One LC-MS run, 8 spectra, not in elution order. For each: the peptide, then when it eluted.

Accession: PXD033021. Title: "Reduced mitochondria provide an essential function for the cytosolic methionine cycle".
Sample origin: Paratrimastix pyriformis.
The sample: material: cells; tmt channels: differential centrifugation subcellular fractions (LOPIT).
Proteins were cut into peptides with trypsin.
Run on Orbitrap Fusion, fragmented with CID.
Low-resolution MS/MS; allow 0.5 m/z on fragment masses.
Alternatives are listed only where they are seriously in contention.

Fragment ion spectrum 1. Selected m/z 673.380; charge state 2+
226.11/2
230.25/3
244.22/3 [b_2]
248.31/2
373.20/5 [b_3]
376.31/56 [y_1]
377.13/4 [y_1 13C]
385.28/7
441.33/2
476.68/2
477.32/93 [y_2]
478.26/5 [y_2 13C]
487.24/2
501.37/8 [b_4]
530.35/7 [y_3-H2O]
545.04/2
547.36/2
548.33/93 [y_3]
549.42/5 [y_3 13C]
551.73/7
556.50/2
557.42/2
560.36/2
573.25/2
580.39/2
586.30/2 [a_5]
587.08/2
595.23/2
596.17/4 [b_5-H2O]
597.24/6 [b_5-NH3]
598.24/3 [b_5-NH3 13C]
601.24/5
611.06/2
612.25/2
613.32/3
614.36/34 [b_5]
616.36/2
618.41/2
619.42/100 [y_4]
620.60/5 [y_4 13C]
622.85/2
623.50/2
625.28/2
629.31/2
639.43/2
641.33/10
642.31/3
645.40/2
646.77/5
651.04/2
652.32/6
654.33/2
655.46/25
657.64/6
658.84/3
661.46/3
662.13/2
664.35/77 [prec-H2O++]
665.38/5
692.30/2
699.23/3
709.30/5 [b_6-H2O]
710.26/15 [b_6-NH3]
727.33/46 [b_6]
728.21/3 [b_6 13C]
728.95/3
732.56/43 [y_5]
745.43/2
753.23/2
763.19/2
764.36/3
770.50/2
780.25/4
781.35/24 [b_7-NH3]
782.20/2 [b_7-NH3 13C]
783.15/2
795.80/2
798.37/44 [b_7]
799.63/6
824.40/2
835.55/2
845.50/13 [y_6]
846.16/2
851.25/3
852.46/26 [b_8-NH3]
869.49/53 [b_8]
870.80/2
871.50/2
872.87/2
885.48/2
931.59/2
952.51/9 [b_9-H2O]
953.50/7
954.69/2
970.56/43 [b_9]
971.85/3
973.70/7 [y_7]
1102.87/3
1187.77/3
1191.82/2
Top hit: NEEQLLAATK(tmt)
P(correct): 0.99
Alternatives: none close
Eluted at 73.8 min

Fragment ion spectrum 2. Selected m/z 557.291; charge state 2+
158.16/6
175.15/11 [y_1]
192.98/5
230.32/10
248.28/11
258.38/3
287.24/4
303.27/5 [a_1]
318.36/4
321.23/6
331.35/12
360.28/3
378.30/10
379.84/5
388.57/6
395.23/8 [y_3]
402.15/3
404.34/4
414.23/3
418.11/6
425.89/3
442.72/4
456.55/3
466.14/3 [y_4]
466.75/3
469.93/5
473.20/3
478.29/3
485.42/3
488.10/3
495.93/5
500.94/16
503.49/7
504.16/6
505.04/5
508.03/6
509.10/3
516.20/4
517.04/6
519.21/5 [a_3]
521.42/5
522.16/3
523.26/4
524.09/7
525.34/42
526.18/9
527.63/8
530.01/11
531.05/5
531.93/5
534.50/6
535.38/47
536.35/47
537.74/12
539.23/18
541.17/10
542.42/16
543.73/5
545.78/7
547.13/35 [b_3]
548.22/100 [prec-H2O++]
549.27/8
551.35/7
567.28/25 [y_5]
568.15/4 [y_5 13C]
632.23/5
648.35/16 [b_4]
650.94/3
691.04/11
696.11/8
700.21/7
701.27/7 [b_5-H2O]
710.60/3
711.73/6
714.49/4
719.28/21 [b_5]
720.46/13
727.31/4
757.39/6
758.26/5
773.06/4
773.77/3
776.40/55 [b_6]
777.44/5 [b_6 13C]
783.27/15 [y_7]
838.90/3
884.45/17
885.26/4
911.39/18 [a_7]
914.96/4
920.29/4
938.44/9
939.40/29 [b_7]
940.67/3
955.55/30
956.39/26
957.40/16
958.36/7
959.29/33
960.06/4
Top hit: (tmt)-TSETAGYR
P(correct): 0.99
Alternatives: none close
Eluted at 36.0 min

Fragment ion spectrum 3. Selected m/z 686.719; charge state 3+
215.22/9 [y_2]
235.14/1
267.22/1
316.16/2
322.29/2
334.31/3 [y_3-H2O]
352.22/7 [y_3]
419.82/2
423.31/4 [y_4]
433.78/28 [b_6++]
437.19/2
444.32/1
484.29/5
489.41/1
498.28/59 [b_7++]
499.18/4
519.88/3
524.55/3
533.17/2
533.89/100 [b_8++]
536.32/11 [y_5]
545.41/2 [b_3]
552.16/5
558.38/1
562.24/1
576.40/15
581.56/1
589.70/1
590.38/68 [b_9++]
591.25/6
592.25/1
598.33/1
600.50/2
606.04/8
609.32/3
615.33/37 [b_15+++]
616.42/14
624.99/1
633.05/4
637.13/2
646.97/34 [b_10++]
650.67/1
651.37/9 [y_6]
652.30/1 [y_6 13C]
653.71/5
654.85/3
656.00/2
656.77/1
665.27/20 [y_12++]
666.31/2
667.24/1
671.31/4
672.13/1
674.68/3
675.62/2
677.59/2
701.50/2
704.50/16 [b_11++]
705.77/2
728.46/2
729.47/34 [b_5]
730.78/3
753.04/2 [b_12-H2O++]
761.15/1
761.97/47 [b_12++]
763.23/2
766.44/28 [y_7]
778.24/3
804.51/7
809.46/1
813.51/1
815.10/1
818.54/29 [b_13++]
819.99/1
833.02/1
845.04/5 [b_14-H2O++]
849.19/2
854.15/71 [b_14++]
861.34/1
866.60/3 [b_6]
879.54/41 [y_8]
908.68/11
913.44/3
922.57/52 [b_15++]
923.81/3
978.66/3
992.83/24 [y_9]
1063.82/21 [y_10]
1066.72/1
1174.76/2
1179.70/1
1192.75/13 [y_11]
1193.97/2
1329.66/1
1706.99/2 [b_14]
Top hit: (tmt)-TLTAIHEAILDDIAHPV
P(correct): 0.99
Alternatives: none close
Eluted at 128.6 min

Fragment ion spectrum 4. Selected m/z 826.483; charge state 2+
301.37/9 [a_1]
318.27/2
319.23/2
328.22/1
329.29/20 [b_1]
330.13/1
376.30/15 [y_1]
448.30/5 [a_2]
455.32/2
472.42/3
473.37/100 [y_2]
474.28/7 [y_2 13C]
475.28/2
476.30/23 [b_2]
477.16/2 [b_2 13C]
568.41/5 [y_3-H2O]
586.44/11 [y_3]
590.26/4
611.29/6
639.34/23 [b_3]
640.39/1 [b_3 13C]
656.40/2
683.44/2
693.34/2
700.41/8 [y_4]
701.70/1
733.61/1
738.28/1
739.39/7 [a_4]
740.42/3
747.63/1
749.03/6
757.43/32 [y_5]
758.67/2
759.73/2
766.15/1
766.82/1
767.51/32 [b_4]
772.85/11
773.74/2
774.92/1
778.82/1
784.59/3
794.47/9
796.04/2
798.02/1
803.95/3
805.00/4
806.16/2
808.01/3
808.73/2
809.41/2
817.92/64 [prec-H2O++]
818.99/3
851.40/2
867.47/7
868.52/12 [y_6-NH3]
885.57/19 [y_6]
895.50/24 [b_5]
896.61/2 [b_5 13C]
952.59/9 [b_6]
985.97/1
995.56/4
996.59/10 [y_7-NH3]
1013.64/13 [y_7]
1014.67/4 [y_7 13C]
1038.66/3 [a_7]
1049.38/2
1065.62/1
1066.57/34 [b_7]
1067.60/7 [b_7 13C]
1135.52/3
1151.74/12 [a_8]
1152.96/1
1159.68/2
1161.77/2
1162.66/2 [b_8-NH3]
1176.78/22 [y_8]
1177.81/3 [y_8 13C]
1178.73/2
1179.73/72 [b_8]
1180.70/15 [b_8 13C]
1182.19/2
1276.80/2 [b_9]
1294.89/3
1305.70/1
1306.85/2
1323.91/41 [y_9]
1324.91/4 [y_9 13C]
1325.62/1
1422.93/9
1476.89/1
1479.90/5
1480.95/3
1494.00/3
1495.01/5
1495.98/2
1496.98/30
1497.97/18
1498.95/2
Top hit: (tmt)-VFYQQGNLPK(tmt)
P(correct): 0.99
Alternatives: none close
Eluted at 94.4 min

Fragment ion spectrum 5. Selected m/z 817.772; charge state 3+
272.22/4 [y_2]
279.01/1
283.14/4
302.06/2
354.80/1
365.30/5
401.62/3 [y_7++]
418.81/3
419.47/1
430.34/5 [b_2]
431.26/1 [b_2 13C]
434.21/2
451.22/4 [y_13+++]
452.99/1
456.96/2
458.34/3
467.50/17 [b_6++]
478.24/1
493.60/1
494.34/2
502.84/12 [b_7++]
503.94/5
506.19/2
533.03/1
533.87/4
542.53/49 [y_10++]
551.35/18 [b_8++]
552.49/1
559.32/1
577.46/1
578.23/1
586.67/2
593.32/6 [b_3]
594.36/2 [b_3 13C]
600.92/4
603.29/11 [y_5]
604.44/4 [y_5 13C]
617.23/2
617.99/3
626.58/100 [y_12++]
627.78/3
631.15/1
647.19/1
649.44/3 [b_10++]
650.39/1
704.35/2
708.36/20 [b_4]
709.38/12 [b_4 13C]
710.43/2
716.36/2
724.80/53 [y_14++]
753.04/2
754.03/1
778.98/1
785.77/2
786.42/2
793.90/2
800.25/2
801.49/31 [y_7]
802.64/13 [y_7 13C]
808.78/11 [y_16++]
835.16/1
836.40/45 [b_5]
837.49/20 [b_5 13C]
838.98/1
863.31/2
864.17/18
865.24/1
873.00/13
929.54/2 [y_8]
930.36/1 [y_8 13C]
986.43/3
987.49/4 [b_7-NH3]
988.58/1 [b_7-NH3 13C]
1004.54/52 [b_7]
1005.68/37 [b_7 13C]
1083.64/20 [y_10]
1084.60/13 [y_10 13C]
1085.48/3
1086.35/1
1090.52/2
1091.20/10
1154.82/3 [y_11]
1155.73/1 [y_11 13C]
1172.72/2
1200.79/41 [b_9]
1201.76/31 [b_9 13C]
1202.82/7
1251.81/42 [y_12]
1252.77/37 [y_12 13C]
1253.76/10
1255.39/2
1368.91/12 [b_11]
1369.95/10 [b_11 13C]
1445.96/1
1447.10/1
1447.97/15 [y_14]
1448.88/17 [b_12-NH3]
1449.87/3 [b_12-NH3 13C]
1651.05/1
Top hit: (tmt)-SIYDQPAPVPAPGQPTPPHPR
P(correct): 0.99
Alternatives: none close
Eluted at 82.6 min

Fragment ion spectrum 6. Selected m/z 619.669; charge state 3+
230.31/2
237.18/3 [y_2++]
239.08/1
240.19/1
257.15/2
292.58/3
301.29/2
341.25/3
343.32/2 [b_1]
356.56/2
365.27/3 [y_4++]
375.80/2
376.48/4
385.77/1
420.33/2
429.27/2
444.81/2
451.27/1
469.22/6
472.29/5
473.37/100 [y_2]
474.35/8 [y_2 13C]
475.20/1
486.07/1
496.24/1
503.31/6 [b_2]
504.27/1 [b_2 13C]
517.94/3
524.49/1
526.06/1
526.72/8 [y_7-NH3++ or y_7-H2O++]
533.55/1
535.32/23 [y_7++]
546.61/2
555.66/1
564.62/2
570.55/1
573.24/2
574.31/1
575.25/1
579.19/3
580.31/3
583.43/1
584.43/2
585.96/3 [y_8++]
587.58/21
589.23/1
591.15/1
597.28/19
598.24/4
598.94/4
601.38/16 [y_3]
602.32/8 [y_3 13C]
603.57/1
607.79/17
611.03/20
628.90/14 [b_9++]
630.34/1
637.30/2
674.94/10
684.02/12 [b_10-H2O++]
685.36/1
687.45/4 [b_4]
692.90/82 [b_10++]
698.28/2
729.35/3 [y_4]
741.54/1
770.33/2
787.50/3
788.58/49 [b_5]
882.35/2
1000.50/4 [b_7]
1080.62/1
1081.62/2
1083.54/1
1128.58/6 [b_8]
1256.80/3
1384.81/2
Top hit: (tmt)-IC(cam)PSTPDQQQPK(tmt)
P(correct): 0.99
Alternatives: none close
Eluted at 67.7 min

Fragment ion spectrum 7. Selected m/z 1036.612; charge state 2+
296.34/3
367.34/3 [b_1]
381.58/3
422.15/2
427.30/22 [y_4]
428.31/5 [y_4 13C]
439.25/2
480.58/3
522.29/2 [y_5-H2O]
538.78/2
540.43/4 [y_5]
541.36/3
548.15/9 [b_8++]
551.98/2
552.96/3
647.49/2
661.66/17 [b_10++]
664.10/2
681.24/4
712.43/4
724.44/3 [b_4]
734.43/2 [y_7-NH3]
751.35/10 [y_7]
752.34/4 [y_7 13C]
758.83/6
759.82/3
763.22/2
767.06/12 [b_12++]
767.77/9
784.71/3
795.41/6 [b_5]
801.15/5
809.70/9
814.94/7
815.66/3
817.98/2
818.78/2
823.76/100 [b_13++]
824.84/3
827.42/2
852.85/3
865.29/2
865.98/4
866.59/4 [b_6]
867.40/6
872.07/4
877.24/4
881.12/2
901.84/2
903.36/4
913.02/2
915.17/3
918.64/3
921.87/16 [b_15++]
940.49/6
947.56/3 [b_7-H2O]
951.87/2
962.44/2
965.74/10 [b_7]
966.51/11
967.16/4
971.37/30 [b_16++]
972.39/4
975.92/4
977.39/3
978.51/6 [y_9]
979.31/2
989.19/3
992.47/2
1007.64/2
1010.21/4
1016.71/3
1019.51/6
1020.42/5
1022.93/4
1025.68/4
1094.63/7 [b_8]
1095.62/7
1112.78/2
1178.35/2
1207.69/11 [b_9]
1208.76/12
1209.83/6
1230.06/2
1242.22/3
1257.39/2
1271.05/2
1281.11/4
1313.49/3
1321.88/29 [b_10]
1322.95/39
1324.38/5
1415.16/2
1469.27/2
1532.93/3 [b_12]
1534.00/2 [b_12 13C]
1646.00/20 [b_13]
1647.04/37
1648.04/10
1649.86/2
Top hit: (tmt)-HLMLAAVELNPNIPVVL
P(correct): 0.99
Alternatives: none close
Eluted at 160.7 min

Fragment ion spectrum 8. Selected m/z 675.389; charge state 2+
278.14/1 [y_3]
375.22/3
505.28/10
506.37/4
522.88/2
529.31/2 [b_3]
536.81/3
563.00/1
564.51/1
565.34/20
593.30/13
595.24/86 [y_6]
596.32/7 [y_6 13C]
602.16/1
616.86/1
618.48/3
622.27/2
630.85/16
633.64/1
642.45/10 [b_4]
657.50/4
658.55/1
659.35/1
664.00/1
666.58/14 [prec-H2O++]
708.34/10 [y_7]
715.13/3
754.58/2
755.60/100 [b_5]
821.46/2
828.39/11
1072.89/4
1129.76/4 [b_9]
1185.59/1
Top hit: (tmt)-SLVIIPGYGMA
P(correct): 0.99
Alternatives: none close
Eluted at 152.9 min